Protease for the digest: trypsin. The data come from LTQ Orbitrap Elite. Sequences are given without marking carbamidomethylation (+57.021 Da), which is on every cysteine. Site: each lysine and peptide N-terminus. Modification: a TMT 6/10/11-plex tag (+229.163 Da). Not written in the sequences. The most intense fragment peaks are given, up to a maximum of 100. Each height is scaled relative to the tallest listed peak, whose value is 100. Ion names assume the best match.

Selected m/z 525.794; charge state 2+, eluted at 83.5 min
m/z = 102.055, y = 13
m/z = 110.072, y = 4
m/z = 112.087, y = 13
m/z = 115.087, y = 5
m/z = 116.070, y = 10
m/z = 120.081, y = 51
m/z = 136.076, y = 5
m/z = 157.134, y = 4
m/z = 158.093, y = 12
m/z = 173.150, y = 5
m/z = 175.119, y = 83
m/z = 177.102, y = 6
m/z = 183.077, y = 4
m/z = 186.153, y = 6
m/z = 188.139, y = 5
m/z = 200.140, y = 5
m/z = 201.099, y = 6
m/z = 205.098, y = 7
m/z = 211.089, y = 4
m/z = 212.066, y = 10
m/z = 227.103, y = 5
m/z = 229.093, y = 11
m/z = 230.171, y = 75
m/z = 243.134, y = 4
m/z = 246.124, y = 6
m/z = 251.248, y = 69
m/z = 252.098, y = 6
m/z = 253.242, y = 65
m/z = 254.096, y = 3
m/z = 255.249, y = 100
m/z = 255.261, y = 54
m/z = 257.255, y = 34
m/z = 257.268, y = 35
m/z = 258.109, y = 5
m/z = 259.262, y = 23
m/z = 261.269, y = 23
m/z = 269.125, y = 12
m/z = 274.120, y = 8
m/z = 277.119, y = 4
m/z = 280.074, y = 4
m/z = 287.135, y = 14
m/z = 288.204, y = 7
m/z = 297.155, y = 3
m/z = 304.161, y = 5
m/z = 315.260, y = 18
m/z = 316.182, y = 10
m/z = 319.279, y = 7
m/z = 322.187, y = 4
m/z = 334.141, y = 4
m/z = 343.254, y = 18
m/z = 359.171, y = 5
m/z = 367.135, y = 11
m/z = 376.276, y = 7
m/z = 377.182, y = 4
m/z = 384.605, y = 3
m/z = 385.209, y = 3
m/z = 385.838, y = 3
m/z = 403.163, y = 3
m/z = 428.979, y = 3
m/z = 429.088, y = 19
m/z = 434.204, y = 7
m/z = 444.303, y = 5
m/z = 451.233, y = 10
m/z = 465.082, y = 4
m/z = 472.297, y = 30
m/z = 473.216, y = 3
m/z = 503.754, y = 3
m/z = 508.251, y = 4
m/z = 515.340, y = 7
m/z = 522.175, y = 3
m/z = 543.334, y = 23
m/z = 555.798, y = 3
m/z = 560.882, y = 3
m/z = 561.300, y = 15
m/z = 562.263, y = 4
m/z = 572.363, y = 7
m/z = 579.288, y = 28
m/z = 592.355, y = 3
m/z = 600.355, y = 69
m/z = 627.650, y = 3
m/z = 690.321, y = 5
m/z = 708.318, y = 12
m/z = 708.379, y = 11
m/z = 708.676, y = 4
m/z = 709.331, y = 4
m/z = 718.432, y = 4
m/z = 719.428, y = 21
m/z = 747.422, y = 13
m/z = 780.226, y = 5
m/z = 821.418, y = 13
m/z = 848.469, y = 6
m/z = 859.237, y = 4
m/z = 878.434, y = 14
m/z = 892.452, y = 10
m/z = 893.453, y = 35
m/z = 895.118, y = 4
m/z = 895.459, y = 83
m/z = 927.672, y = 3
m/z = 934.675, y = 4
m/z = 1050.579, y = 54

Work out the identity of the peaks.
102.055: Imm-E | 112.087: Imm-R-NH3 | 120.081: Imm-F | 158.093: y1-NH3 | 175.119: y1 | 230.171: intact tag | 258.109: internal-EAG | 287.135: y2-NH3 | 304.161: y2 | 315.260: a1 | 334.141: internal-GFE | 343.254: b1 | 434.204: y3-NH3 | 444.303: a2 | 451.233: y3 | 472.297: b2 | 508.251: y4 | 515.340: a3 | 543.334: b3 | 562.263: y5-NH3 | 572.363: a4 | 579.288: y5 | 600.355: b4 | 690.321: y6-H2O | 719.428: a5 | 747.422: b5 | 1050.579: prec

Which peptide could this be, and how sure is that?
1. IEAGFER (prob. 0.99)

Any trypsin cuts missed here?
Zero missed sites.

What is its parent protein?
Guanine nucleotide-binding protein subunit gamma (A0A3Q2E4Q3), residues 21 to 27.

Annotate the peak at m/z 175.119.
At m/z 175.119: y1, corresponding to the last residue (R), charge 1+.